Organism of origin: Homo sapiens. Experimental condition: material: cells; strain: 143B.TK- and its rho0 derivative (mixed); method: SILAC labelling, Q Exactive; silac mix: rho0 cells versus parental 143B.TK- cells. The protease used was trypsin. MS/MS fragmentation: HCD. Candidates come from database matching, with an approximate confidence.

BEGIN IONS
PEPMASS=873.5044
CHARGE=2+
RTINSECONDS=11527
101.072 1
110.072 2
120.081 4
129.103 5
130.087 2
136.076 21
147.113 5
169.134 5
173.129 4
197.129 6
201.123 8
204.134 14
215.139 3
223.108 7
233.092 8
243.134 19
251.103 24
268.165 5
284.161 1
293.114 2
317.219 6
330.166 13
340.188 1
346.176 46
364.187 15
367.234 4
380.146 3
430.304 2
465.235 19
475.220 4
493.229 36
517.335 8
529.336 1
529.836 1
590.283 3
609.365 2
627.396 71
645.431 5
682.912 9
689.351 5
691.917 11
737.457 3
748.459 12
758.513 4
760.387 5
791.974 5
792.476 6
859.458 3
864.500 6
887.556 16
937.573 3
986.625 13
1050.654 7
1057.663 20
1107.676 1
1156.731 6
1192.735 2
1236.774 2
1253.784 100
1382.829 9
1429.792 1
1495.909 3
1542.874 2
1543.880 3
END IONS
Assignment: YSLEPVAVELKSLLGK
Certainty: very high, 99%
PTMs: none
Chemical formula: C81H136N18O24
Mass error: -1.9 ppm
Bonds covered: 15 of 15
Protein: Phosphoglycerate kinase 1 (PGK1, P00558)
Residues: 76-91
Species: Homo sapiens
Precursor neutral mass: 1744.994 Da
Order taken from the database: none
Assignments: y1 = 147.113, y2 = 204.134, y3 = 317.219, y4 = 430.304, y5 = 517.335, y6 = 645.431, y7 = 758.513, y8 = 887.556, y9 = 986.625, y10 = 1057.663, y10²⁺ = 529.336, y11 = 1156.731, y12 = 1253.784, y12²⁺ = 627.396, y13 = 1382.829, y13²⁺ = 691.917, y14 = 1495.909, y14²⁺ = 748.459, y15²⁺ = 791.974, b2 = 251.103, b3 = 364.187, b4 = 493.229, b5 = 590.283, b6 = 689.351, b7 = 760.387, b8 = 859.458, b13 = 1429.792, b14 = 1542.874, y1-H2O = 129.103, y1-NH3 = 130.087, y13-H2O²⁺ = 682.912, b2-H2O = 233.092, b3-H2O = 346.176, b4-H2O = 475.220, a2 = 223.108, a4 = 465.235, prec-H2O²⁺ = 864.500, int(PV-CO) = 169.134, int(SL-CO) = 173.129, int(PV) = 197.129, int(SL) = 201.123, int(LE-CO) = 215.139, int(LE) = 243.134, int(PVA) = 268.165, int(SLE) = 330.166, int(LEP) = 340.188, int(PVAV) = 367.234, int(PVAVEL) = 609.365, imm. Y = 136.076, y10²⁺+i = 529.836, y15²⁺+i = 792.476, b14+i = 1543.880